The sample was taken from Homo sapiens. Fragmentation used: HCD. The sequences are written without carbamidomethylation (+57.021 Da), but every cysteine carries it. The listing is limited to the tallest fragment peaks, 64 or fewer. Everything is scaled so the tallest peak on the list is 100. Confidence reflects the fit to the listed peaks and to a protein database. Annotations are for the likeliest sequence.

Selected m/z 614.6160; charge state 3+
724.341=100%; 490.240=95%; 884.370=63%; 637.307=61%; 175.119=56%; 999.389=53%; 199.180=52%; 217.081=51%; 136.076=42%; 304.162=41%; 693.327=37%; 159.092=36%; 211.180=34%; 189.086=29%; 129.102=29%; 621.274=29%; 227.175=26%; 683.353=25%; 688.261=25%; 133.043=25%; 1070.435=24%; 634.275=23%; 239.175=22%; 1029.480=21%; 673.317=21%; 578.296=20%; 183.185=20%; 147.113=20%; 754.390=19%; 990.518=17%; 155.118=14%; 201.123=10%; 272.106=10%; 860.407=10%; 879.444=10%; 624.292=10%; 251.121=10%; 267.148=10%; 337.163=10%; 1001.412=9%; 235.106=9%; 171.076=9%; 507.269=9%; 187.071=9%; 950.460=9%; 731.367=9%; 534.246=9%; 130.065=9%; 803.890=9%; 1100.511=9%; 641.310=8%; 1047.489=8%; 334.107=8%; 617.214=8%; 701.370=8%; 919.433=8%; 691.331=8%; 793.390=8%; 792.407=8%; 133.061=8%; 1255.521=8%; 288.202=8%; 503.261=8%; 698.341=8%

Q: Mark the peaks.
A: 175.119 = y1, 304.162 = y2, 490.240 = y3, 637.307 = y4, 724.341 = y5, 884.370 = y6, 999.389 = y7, 1070.435 = y8, 1255.521 = y11, 227.175 = b2, 701.370 = b8, 683.353 = b8-18, 754.390 = b9-18, 199.180 = a2, 187.071 = internal AD, 235.106 = internal SF, 133.043 = imm(C(cam)), 159.092 = imm(W)

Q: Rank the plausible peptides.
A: LLGTMAGGAADCSFWER - high